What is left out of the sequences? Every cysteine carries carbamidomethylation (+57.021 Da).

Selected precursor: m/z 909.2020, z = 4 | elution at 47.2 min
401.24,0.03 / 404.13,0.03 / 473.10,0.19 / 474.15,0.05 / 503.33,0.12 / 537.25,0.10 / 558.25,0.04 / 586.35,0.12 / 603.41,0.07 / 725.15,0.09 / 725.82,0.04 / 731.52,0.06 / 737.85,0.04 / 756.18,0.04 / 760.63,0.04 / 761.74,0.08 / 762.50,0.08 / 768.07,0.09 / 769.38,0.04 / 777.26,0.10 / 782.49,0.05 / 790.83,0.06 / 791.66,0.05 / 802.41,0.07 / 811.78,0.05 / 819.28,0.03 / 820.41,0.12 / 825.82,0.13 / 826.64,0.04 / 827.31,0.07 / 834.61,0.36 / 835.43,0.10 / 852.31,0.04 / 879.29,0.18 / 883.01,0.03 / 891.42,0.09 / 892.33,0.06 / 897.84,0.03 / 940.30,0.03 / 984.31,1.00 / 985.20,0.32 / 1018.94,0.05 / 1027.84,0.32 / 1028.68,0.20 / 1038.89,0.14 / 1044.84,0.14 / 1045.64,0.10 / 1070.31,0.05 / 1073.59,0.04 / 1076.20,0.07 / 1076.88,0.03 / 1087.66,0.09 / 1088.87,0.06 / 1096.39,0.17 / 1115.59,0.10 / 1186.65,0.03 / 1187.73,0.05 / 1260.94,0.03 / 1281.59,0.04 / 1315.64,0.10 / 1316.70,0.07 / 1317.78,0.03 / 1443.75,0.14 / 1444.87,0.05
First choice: (-17.03)-QQAVADRYSIAEQHSPLPLTTGVDRDALDEAQR (confidence 90%)
Modifications: cyclisation to pyroglutamate on the N-terminus
Calculated monoisotopic mass: 3632.7819 Da
Precursor mass error: -0.8 ppm
Matched intensity: 47%
From protein: Uncharacterized protein (30M24.380, Q586P5)
Species: Trypanosoma brucei
Measured neutral mass: 3632.779 Da
Residues the ladder does not order: Q1-I10, P18-D24, R25-D26, L28-D29, E30-R33
Interpreted peaks:
401.24,0.03 unknown / 404.13,0.03 unknown / 473.10,0.19 unknown / 474.15,0.05 unknown / 503.33,0.12 y4 / 537.25,0.10 y9^2 / 558.25,0.04 unknown / 586.35,0.12 unknown / 603.41,0.07 unknown / 725.15,0.09 unknown / 725.82,0.04 unknown / 731.52,0.06 y6 / 737.85,0.04 unknown / 756.18,0.04 unknown / 760.63,0.04 unknown / 761.74,0.08 unknown / 762.50,0.08 unknown / 768.07,0.09 unknown / 769.38,0.04 unknown / 777.26,0.10 unknown / 782.49,0.05 unknown / 790.83,0.06 unknown / 791.66,0.05 unknown / 802.41,0.07 y7 / 811.78,0.05 unknown / 819.28,0.03 unknown / 820.41,0.12 unknown / 825.82,0.13 unknown / 826.64,0.04 unknown / 827.31,0.07 unknown / 834.61,0.36 b15^2 / 835.43,0.10 unknown / 852.31,0.04 unknown / 879.29,0.18 y16^2 / 883.01,0.03 b16^2 / 891.42,0.09 unknown / 892.33,0.06 unknown / 897.84,0.03 unknown / 940.30,0.03 unknown / 984.31,1.00 y18^2 / 985.20,0.32 unknown / 1018.94,0.05 unknown / 1027.84,0.32 y19^2 / 1028.68,0.20 unknown / 1038.89,0.14 unknown / 1044.84,0.14 b19^2 or b29^3 / 1045.64,0.10 unknown / 1070.31,0.05 unknown / 1073.59,0.04 y9 / 1076.20,0.07 unknown / 1076.88,0.03 unknown / 1087.66,0.09 unknown / 1088.87,0.06 unknown / 1096.39,0.17 y20^2 / 1115.59,0.10 b10 / 1186.65,0.03 b11 / 1187.73,0.05 unknown / 1260.94,0.03 unknown / 1281.59,0.04 unknown / 1315.64,0.10 b12 / 1316.70,0.07 unknown / 1317.78,0.03 unknown / 1443.75,0.14 b13 / 1444.87,0.05 b13 iso1

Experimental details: Taxonomy: Trypanosoma brucei brucei TREU927. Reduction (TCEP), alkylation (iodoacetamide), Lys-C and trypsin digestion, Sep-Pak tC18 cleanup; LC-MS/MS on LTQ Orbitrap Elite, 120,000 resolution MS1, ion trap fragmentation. Conditions of this sample: strain: TREU927; material: affinity-purified mitoribosomal small subunit assembly intermediate. The digesting enzyme was trypsin. Instrument for these spectra: LTQ Orbitrap Elite. MS2 resolution: low (0.5 m/z tolerance).